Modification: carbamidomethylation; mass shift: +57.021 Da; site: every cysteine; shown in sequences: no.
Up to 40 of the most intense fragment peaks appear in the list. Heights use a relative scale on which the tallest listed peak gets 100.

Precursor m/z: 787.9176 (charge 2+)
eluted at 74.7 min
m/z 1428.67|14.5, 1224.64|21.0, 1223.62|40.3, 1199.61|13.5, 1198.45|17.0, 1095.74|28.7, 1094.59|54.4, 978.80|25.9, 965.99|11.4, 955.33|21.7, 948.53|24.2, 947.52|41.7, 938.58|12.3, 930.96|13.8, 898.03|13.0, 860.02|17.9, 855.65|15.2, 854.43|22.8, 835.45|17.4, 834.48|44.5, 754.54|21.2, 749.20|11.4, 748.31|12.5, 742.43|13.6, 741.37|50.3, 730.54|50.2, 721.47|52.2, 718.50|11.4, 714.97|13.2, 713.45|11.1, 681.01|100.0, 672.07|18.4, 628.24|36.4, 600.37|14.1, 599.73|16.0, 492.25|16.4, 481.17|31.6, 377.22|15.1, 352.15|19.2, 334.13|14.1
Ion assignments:
y3+ +MVK: 377.22
y4+ +D: 492.25
y6+ +TK: 721.47
y7+ +L: 834.48
y8+ +L: 947.52
y9+ +F: 1094.59
y10+ +E: 1223.62
y11++ +H: 681.01
y12++ +V: 730.54
b3+ +DVH: 352.15
b4+ +E: 481.17
b5+ +F: 628.24
b6+ +L: 741.37
b7+ +L: 854.43
b8+ +T: 955.33
b10+ +KD: 1198.45
b12+ +MV: 1428.67
b12++: 714.97
y11-H2O++: 672.07
b3-H2O+: 334.13
b6+ isotope: 742.43
y7+ isotope: 835.45
y8+ isotope: 948.53
y9+ isotope: 1095.74
b10+ isotope: 1199.61
y10+ isotope: 1224.64
Matches:
1. DVHEFLLTKDMVK [0.99]
Modifications: none
Elemental formula: C71H115N17O21S
Monoisotopic mass: 1573.8174 Da
Precursor mass error: +2.1 ppm
Matched intensity: 79%
Source protein: Glycerol-3-phosphate dehydrogenase [NAD(+)] 1 (gpd1, P21696)
Location: 332-344
Species: Schizosaccharomyces pombe
Observed mass: 1573.821 Da
Residues whose order the peaks leave open: M11-V12

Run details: The sample comes from Schizosaccharomyces pombe OY26. Conditions of this sample: strain: oy26; material: whole cell lysate; extract: in-gel digest with AspN. Peptides were produced with Asp-N as the protease. Mass spectrometer LTQ Orbitrap Elite, fragmentation CID. Fragment tolerance: 0.5 m/z.